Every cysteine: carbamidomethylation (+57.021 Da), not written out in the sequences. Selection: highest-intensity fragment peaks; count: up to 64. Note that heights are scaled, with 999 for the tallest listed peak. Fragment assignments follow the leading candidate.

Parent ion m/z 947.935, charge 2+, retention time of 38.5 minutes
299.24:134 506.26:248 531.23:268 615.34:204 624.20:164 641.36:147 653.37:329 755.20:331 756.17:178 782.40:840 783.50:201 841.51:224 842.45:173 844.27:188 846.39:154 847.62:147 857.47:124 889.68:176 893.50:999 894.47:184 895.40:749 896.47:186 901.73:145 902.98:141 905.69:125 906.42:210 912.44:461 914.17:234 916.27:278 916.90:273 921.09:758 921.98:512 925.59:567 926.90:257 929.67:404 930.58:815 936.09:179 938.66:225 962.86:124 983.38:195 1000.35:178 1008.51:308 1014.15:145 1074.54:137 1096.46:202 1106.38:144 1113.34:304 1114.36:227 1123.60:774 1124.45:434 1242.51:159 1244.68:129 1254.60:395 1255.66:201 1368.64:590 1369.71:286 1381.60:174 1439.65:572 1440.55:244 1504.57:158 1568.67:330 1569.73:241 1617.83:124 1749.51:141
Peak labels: y(4) (506.26), y(5) (653.37), y(6) (782.40), y(7) (895.40), y(8) (1008.51), y(9) (1123.60), y(10) (1254.60), y(11) (1368.64), y(12) (1439.65), y(13) (1568.67), b(5) (641.36), b(8) (1000.35), b(9) (1113.34), b(10) (1242.51), b(12) (1504.57), b(13) (1617.83), y(14)-H2O(2+) (857.47), b(5)-NH3 (624.20), b(6)-NH3 (755.20), b(8)-NH3 (983.38), b(9)-NH3 (1096.46), a(2) (299.24), b(6)-NH3+i (756.17), y(6)+i (783.50), y(7)+i (896.47), b(9)+i (1114.36), y(9)+i (1124.45), y(10)+i (1255.66), y(11)+i (1369.71), y(12)+i (1440.55), y(13)+i (1569.73)
What it could be:
* YYEANMDLLEFDIMK | 0.99
Mods: none
Elemental formula: C86H127N17O27S2
Monoisotopic mass: 1893.8529 Da
Cleavages seen: 12 of 14
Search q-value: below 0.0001
Protein match: Glucose-1-phosphate adenylyltransferase subunit GlgD (glgD, A0AAC9QTD6)
Organism: Eubacterium limosum
Precursor neutral mass: 1893.855 Da

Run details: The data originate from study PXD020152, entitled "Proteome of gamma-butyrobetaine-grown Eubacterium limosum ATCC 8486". Species: Eubacterium limosum. Recorded for this sample: strain: ATCC 8486; genome: CP019962.1; material: cells; treatment: gamma-butyrobetaine as growth substrate; dose: 50 mM; medium: defined anaerobic low salt medium. Protein digestion was performed with trypsin. Acquired on Orbitrap Fusion. Fragments were measured at unit resolution, so match them within 0.5 m/z.